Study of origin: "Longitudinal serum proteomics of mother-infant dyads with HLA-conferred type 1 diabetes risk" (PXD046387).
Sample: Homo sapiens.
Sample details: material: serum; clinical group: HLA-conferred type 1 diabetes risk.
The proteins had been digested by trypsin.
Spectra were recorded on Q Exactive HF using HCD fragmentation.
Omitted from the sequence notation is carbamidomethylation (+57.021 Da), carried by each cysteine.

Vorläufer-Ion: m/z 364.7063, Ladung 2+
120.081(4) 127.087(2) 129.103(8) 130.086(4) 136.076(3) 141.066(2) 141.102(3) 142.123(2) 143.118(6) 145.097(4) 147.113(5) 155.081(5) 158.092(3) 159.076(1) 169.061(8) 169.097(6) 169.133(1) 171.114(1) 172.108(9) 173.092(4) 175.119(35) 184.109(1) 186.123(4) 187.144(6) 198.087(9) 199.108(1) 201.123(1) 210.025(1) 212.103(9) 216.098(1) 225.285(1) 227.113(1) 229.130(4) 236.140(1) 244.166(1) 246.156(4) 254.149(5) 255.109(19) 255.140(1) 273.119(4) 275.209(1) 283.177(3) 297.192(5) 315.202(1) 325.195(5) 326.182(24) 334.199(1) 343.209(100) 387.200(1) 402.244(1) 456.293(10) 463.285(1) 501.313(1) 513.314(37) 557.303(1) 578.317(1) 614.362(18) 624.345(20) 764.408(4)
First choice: ASGGPLAR (0.55); else ASGGLPAR (0.40)
The order of two neighbouring residues is in doubt.
Observed mass: 727.398 Da
Fragment assignments for the first candidate:
175.119 → y1
246.156 → y2
456.293 → y4
513.314 → y5
159.076 → b2
216.098 → b3
273.119 → b4
158.092 → y1-NH3
229.130 → y2-NH3
141.066 → b2-H2O
198.087 → b3-H2O
255.109 → b4-H2O
212.103 → GGP internal